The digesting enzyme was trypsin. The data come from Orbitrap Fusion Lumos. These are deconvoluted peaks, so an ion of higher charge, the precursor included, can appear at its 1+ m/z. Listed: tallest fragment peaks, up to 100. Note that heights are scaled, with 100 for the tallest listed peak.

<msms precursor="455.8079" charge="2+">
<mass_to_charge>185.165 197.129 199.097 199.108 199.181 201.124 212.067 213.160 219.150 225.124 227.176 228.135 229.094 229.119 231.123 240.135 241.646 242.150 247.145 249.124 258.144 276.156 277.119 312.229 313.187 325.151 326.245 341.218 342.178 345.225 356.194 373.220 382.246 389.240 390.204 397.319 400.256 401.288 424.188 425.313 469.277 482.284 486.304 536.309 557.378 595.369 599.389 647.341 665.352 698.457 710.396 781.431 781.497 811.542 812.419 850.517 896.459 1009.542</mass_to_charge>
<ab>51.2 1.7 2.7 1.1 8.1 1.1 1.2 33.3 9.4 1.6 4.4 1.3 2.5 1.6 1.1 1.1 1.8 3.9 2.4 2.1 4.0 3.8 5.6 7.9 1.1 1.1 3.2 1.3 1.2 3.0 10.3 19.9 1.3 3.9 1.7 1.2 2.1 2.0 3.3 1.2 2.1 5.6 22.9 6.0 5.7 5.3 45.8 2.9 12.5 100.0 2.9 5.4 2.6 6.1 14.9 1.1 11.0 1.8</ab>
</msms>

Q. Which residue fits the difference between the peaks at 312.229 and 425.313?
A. With a residue mass of 113.084, leucine or isoleucine (L/I) matches the gap of 113.084.

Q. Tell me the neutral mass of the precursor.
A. Neutral mass = 2 × (m/z − 1.00728) = 909.601 Da.

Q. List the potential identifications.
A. VIVLLPTR
Estimated probability: 99%

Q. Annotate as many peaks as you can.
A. y3 373.22, y4 486.30, y5 599.39, y6 698.46, y7 811.54, b2 213.16, b3 312.23, b4 425.31, y3-NH3 356.19, y4-NH3 469.28, y6-NH3^2 341.22, a2 185.17, a4 397.32, internal PT 199.11, internal LL-CO 199.18, internal LL 227.18, internal IVL 326.25

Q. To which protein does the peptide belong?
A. ATP-dependent RNA helicase DRS1 (DRS1, P32892), residues 305 to 312.

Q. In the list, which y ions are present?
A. y3, y4, y5, y6 and y7.

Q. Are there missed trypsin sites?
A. It has none.